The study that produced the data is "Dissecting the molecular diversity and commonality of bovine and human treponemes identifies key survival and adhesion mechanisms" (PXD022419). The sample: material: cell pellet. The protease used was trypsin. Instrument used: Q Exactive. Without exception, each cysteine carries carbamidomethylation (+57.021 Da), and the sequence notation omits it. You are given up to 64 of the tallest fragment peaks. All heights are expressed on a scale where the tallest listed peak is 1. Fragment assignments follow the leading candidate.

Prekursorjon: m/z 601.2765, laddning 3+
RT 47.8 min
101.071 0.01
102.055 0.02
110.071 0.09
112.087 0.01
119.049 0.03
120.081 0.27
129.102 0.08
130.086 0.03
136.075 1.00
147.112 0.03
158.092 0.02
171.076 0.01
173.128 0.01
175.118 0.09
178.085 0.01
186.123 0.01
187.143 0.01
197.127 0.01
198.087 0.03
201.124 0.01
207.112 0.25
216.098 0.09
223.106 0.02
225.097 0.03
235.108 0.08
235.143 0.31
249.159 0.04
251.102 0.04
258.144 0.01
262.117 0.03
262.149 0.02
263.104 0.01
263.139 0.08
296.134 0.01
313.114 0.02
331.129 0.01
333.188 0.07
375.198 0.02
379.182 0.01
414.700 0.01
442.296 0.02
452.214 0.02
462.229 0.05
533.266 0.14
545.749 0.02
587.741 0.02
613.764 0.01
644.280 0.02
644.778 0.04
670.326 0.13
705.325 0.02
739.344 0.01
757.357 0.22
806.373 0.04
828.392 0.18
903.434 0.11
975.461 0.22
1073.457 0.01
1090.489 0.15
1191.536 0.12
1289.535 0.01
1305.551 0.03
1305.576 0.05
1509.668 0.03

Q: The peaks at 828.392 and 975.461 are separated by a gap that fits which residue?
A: They sit 147.069 apart, and that matches phenylalanine (F) (residue mass 147.068).

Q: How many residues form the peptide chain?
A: 16 residues long.

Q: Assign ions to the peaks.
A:
ion	m/z
y1 +R	175.118
y2 +S	262.149
y3 +A	333.188
y4 +E	462.229
y5 +A	533.266
y6 +H	670.326
y7 +S	757.357
y7++	379.182
y8 +A	828.392
y8++	414.700
y9 +F	975.461
y10 +D	1090.489
y10++	545.749
y11 +T	1191.536
y12 +N	1305.576
b2 +VY	263.139
y1-NH3	158.092
y4-NH3++	223.106
y7-H2O	739.344
y10-NH3	1073.457
y12-NH3++	644.778
a2	235.143
int. NT-H2O	198.087
int. SF-CO	207.112
int. NT	216.098
int. SH	225.097
int. SF	235.108
int. YS	251.102
int. FN	262.117
int. DF	263.104
int. ASH	296.134
immonium E	102.055
immonium H	110.071
immonium R-NH3	112.087
immonium F	120.081
immonium Y	136.075

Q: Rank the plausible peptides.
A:
  VYSFNTDFASHAEASR: almost certain